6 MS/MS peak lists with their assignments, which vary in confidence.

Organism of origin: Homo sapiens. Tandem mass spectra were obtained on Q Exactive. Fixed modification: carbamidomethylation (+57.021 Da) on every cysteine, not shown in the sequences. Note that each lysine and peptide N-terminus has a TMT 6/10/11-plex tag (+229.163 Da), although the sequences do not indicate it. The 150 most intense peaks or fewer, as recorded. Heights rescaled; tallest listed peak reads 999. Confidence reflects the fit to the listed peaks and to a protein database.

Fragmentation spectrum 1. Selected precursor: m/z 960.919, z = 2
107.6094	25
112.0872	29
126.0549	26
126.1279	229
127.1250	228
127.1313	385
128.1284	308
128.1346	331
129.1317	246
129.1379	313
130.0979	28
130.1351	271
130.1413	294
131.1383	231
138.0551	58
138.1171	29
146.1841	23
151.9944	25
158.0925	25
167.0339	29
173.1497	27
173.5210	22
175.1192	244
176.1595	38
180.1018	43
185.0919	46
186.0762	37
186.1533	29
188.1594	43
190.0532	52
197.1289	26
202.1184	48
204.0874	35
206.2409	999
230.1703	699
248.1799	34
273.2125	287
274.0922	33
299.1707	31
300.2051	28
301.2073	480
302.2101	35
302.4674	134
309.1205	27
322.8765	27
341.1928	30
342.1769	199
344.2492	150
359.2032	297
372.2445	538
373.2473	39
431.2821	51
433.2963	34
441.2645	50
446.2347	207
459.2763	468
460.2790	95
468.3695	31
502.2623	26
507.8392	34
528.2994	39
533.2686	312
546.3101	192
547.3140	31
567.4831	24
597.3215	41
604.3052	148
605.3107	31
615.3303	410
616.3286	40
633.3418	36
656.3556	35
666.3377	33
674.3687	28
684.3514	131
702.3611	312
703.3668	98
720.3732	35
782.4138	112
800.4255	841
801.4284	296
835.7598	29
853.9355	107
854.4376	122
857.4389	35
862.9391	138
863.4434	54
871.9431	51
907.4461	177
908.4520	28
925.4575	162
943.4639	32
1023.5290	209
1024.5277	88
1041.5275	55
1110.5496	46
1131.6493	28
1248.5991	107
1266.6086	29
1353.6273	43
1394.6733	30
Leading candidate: AASSSS(+79.97)PGS(+79.97)PVASSPSR
Probability: 0.65
Other candidates: AASSS(+79.97)SPGS(+79.97)PVASSPSR (confidence 0.30)
Identified fragments under the best match:
112.0872: immonium R-NH3
126.1279: tag reporter
127.1250: tag reporter
127.1313: tag reporter
128.1284: tag reporter
128.1346: tag reporter
129.1317: tag reporter
129.1379: tag reporter
130.1351: tag reporter
130.1413: tag reporter
131.1383: tag reporter
158.0925: y1-NH3+
175.1192: y1+
185.0919: int SP
197.1289: int PV
230.1703: whole tag
273.2125: a1+
301.2073: b1+
302.2101: b1+ isotope
341.1928: y3-H2O+
342.1769: y3-NH3+
344.2492: a2+
359.2032: y3+
372.2445: b2+
373.2473: b2+ isotope
431.2821: a3+
441.2645: b3-H2O+
446.2347: y4+
459.2763: b3+
460.2790: b3+ isotope
528.2994: b4-H2O+
533.2686: y5+
546.3101: b4+
547.3140: b4+ isotope
604.3052: y6+
605.3107: y6+ isotope
615.3303: b5-H2O+
616.3286: b5-H2O+ isotope
633.3418: b5+
702.3611: b6-H3PO4+
703.3668: b6-H3PO4+ isotope
782.4138: y8-H2O+
800.4255: y8+
801.4284: y8+ isotope
1023.5290: y11-H3PO4+
1024.5277: y11-H3PO4+ isotope

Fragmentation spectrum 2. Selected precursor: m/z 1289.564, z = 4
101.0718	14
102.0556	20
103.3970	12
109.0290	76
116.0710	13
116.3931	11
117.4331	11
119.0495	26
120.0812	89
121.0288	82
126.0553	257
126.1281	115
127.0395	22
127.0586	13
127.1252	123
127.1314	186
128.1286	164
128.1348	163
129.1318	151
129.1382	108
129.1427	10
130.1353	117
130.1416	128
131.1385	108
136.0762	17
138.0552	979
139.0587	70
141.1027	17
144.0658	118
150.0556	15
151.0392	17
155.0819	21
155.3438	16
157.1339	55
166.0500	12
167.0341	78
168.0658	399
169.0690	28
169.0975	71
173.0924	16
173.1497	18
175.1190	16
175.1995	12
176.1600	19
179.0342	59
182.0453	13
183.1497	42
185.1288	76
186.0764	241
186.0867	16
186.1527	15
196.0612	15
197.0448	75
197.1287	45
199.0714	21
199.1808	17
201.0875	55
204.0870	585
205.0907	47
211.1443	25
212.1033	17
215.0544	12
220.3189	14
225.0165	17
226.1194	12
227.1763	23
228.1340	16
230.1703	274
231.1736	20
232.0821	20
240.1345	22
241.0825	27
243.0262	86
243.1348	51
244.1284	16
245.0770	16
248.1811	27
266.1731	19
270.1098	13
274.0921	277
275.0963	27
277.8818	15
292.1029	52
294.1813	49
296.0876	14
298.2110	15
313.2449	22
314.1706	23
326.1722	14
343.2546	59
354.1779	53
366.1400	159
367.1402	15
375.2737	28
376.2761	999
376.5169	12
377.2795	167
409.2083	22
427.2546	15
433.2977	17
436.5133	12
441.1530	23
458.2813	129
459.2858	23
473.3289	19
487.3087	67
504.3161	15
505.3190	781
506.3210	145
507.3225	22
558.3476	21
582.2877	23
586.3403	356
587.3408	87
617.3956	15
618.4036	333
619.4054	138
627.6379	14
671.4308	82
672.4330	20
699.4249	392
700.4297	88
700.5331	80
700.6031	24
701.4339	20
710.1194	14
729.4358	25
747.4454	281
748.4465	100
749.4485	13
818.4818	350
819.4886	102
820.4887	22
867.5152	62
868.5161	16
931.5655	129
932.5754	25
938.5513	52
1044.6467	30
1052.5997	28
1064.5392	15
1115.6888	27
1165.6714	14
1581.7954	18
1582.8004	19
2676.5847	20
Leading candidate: no reliable match

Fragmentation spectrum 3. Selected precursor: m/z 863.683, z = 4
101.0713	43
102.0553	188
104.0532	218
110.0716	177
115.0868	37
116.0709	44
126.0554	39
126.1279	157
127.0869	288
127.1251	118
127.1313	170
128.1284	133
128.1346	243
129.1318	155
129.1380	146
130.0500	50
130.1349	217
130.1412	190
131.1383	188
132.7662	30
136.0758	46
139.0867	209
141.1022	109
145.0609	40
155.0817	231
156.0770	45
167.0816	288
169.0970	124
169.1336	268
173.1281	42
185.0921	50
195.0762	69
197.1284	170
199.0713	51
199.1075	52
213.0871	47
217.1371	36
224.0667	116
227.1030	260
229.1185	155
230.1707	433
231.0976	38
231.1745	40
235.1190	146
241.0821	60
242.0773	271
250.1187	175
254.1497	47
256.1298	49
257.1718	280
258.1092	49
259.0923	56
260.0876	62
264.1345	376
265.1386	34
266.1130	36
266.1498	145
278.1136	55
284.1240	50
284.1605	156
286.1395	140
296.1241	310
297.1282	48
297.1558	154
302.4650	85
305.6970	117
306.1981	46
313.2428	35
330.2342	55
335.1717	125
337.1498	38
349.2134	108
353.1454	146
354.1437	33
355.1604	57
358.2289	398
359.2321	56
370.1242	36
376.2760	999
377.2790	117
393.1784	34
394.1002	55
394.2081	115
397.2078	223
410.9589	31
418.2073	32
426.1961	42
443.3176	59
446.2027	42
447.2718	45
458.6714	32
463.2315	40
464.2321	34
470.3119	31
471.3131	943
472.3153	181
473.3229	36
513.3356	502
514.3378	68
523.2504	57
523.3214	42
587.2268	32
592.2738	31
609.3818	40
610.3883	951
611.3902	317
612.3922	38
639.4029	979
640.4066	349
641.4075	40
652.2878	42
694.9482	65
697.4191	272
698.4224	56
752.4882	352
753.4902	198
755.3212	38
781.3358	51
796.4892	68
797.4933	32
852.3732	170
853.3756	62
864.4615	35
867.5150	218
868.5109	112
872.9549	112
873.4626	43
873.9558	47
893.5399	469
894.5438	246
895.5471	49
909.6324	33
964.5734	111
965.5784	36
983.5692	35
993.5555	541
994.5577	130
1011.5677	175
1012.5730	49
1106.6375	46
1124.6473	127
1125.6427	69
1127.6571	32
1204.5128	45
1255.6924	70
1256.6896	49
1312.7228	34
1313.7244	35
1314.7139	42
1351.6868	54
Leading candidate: no confident match

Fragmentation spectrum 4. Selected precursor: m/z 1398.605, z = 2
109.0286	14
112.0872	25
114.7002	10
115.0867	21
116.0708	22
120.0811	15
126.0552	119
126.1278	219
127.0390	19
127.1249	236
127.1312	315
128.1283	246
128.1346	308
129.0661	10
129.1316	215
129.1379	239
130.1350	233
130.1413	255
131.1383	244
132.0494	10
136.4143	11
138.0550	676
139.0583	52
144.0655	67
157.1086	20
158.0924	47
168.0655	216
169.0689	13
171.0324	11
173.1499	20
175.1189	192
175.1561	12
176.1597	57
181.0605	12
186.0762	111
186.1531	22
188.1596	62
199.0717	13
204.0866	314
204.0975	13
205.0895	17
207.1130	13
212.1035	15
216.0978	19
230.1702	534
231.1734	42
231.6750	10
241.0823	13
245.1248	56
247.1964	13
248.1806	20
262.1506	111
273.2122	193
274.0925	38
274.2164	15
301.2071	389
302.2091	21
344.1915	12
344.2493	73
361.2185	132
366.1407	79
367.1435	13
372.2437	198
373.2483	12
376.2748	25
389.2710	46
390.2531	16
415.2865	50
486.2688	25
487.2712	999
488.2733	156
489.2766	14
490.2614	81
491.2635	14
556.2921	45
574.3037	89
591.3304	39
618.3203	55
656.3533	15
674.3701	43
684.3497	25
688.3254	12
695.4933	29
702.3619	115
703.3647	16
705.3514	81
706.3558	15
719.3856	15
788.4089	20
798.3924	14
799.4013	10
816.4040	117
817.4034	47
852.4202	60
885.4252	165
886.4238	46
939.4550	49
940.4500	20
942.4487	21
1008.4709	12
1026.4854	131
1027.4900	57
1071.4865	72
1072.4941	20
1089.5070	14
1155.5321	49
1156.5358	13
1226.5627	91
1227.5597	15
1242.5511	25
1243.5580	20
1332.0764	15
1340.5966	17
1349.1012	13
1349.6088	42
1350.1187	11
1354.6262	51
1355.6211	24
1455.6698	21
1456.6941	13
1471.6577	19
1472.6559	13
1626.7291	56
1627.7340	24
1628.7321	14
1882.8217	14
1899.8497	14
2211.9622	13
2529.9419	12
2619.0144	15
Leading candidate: not identified

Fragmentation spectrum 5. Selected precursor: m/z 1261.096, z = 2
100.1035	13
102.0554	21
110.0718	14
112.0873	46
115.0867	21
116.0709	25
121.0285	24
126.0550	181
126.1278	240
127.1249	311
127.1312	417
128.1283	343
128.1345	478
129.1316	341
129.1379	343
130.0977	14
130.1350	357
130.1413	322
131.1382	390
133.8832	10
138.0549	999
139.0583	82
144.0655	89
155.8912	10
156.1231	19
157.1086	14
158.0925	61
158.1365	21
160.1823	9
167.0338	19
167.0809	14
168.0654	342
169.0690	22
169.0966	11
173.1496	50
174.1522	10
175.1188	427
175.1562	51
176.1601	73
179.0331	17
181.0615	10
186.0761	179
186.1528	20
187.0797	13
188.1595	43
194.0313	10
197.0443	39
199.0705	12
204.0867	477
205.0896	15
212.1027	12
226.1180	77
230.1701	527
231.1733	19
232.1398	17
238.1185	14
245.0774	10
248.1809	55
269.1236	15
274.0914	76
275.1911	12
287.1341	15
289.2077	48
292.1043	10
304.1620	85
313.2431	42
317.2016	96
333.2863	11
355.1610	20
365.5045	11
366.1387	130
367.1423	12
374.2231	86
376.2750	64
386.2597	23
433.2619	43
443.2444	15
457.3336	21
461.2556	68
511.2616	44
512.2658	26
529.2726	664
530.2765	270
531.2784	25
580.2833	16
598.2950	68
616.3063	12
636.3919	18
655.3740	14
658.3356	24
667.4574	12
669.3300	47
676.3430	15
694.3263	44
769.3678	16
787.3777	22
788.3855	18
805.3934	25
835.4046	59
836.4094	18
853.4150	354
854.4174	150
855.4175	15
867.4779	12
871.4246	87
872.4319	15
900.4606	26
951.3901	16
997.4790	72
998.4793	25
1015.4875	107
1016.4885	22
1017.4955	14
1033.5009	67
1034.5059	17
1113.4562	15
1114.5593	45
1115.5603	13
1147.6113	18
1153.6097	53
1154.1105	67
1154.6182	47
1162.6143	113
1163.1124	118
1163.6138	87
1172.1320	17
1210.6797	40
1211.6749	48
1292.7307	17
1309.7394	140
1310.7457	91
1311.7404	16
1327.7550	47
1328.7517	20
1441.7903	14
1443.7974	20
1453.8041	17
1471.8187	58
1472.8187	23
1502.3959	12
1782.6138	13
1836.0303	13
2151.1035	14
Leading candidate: no confident match

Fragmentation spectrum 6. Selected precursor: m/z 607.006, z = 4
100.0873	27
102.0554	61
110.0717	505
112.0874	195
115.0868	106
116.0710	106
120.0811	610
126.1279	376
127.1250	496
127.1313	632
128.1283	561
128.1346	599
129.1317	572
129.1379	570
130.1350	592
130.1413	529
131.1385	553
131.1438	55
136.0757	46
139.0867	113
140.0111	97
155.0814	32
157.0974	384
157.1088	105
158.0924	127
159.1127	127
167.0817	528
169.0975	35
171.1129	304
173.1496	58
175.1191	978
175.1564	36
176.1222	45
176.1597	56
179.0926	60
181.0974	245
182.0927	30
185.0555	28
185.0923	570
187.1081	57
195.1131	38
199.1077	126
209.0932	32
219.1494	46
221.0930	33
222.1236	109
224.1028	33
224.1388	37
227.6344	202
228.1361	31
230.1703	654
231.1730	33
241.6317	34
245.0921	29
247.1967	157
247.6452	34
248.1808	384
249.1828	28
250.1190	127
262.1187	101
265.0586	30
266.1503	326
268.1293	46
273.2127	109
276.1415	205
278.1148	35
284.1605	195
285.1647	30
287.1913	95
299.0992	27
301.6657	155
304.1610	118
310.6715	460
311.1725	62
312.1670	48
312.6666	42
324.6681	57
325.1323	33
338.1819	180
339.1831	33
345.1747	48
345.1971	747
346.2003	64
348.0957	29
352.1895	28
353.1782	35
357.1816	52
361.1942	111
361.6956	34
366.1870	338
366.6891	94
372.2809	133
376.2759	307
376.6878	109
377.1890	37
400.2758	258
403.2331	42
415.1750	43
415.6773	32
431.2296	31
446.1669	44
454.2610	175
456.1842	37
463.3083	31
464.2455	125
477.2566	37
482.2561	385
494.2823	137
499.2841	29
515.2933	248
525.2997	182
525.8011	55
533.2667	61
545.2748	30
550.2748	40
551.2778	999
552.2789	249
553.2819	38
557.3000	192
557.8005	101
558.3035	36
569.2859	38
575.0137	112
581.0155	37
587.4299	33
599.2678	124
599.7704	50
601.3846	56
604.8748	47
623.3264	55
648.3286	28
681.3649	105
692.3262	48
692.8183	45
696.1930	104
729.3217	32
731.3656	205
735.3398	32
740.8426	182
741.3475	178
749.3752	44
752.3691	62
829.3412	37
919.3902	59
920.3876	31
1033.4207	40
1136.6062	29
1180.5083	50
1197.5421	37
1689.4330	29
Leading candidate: DHS(+79.97)PTPSVFNS(+79.97)DEERYR
Probability: 0.85
Other candidates: DHS(+79.97)PTPS(+79.97)VFNSDEERYR (confidence 0.10)
Calculated mass: 2423.9987 Da
Cleavages seen: 8 of 16
Identified fragments under the best match:
102.0554: immonium E
110.0717: immonium H
112.0874: immonium R-NH3
120.0811: immonium F
126.1279: tag reporter
127.1250: tag reporter
127.1313: tag reporter
128.1283: tag reporter
128.1346: tag reporter
129.1317: tag reporter
129.1379: tag reporter
130.1350: tag reporter
130.1413: tag reporter
131.1385: tag reporter
131.1438: tag reporter
136.0757: immonium Y
157.1088: y1-H2O+
158.0924: y1-NH3+
175.1191: y1+
176.1222: y1+ isotope
230.1703: whole tag
231.1730: whole tag isotope
241.6317: b2++
247.6452: y3++
266.1503: int PSV-H2O
276.1415: b3-H3PO4++
284.1605: int PSV
285.1647: int PSV isotope
312.1670: y4++
324.6681: b4-H3PO4++
325.1323: b3++
338.1819: y2+
339.1831: y2+ isotope
345.1971: b1+
346.2003: b1+ isotope
376.6878: y5++
377.1890: y5++ isotope
415.1750: b5-H2O++
415.6773: b5-H2O++ isotope
431.2296: int PSVF
454.2610: a2+
464.2455: b2-H2O+
477.2566: y3-NH3+
482.2561: b2+
494.2823: y3+
545.2748: int PSVFN
551.2778: b3-H3PO4+
552.2789: b3-H3PO4+ isotope
553.2819: b3-H3PO4+ 2nd isotope
599.2678: y9-H3PO4++
599.7704: y9-H3PO4++ isotope
623.3264: y4+
648.3286: b4-H3PO4+
735.3398: y5-NH3+
740.8426: y12-H3PO4++
741.3475: y12-H3PO4++ isotope
749.3752: b5-H3PO4+
752.3691: y5+
829.3412: b5-H2O+